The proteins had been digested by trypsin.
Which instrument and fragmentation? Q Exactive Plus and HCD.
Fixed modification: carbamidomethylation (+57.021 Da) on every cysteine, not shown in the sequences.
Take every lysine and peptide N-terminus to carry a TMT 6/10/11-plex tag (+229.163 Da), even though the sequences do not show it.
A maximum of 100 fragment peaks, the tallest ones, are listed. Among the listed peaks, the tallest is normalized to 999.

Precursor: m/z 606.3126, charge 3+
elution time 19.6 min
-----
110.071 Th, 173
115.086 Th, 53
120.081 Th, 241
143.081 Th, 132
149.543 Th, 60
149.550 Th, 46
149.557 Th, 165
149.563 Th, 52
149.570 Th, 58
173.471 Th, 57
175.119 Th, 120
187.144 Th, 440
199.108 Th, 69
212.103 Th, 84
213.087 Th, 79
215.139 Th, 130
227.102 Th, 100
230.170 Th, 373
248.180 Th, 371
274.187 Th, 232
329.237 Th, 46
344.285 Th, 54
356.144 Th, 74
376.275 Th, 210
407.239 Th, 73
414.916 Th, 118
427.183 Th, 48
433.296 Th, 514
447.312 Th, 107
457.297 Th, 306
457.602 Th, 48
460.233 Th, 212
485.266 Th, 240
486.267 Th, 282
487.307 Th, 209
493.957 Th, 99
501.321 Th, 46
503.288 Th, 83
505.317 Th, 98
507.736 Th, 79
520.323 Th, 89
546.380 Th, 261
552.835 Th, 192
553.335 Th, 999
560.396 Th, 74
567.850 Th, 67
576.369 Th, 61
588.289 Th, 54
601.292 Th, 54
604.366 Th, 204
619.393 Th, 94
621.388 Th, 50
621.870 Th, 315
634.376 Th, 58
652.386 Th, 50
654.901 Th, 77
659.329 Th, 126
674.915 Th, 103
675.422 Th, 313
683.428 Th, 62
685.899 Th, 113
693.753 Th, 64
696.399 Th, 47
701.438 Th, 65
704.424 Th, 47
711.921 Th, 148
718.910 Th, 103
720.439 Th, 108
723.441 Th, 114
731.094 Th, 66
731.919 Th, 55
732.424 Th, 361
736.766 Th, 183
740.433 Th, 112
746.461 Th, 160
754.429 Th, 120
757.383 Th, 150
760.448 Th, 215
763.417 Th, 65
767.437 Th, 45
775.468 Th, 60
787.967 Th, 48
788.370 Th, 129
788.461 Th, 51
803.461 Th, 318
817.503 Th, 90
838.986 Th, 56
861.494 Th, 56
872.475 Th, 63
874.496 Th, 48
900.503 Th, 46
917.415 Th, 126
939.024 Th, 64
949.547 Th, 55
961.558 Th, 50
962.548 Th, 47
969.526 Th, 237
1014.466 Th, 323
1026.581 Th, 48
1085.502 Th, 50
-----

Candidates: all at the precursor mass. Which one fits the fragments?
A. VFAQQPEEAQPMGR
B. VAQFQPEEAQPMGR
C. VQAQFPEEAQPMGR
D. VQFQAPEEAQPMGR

D fits best.

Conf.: very high, 99%
Peaks accounted for:
mz,ion
120.081,imm. F
175.119,y1
230.170,cleaved tag
329.237,b1
356.144,int(PEE)
427.183,int(APEE)
457.297,b2
460.233,y4
507.736,y9 2+
576.369,a3
588.289,y5
604.366,b3
659.329,y6
704.424,a4
732.424,b4
775.468,a5
788.370,y7
803.461,b5
917.415,y8
1014.466,y9
1085.502,y10